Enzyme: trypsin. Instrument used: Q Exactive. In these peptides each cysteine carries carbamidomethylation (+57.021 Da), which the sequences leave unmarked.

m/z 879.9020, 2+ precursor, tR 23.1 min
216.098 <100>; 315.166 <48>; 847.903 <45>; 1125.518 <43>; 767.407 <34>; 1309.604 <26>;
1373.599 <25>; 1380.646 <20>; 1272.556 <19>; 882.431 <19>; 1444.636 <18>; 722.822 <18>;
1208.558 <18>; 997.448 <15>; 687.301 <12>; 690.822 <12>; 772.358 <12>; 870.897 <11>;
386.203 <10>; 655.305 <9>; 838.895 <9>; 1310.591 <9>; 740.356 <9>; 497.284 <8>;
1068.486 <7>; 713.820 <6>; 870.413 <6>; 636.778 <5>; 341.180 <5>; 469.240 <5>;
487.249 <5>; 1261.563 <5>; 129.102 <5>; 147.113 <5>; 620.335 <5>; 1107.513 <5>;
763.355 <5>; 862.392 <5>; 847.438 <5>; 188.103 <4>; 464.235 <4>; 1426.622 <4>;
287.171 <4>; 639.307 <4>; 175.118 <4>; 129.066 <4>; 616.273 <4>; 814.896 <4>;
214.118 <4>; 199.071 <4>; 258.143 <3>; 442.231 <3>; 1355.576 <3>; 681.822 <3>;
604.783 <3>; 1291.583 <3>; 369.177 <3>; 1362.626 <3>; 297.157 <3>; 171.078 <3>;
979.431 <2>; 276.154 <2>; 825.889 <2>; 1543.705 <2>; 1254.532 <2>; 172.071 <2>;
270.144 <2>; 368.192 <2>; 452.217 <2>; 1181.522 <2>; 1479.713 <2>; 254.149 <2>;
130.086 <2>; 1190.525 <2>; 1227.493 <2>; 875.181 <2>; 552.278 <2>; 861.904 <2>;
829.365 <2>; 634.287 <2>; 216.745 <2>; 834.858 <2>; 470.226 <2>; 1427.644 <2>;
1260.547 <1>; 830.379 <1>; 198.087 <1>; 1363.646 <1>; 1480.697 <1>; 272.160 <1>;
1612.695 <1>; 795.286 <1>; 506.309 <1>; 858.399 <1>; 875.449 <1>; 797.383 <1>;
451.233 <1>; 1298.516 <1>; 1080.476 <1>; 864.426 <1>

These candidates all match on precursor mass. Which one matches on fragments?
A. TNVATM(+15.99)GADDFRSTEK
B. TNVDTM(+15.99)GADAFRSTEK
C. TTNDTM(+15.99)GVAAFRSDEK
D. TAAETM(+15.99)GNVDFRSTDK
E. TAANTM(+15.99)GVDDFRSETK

(A)
The counts of b and y ions that match are 23 for A, 13 for B, 4 for C, 5 for D and 8 for E.

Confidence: confident, 99%
Annotation: [(216.098, "b2"), (315.166, "b3"), (847.903, "parent-CH4SO^2"), (1125.518, "y10"), (767.407, "y6"), (1309.604, "y12-CH4SO"), (1373.599, "y12"), (1380.646, "y13-CH4SO"), (1272.556, "y11"), (882.431, "y7"), (1444.636, "y13"), (722.822, "y13^2"), (1208.558, "y11-CH4SO"), (997.448, "y8"), (687.301, "y12^2"), (690.822, "y13-CH4SO^2"), (772.358, "y14^2"), (870.897, "parent-H2O^2"), (386.203, "b4"), (655.305, "y12-CH4SO^2"), (740.356, "y14-CH4SO^2"), (1068.486, "y9"), (713.820, "y13-H2O^2"), (636.778, "y11^2"), (469.240, "b5-H2O"), (487.249, "b5"), (129.102, "y1-H2O"), (147.113, "y1"), (620.335, "y5"), (1107.513, "y10-H2O"), (763.355, "y14-H2O^2"), (188.103, "a2"), (464.235, "y4"), (1426.622, "y13-H2O"), (287.171, "a3"), (129.066, "internal GA"), (616.273, "b6-H2O"), (214.118, "internal NV"), (199.071, "b2-NH3"), (258.143, "y2-H2O"), (1355.576, "y12-H2O"), (604.783, "y11-CH4SO^2"), (369.177, "b4-NH3"), (297.157, "b3-H2O"), (276.154, "y2"), (1543.705, "y14"), (1254.532, "y11-H2O"), (368.192, "b4-H2O"), (1479.713, "y14-CH4SO"), (254.149, "internal VAT-H2O"), (130.086, "y1-NH3"), (634.287, "b6"), (470.226, "b5-NH3"), (198.087, "b2-H2O"), (272.160, "internal VAT"), (1612.695, "b15"), (864.426, "y7-H2O")]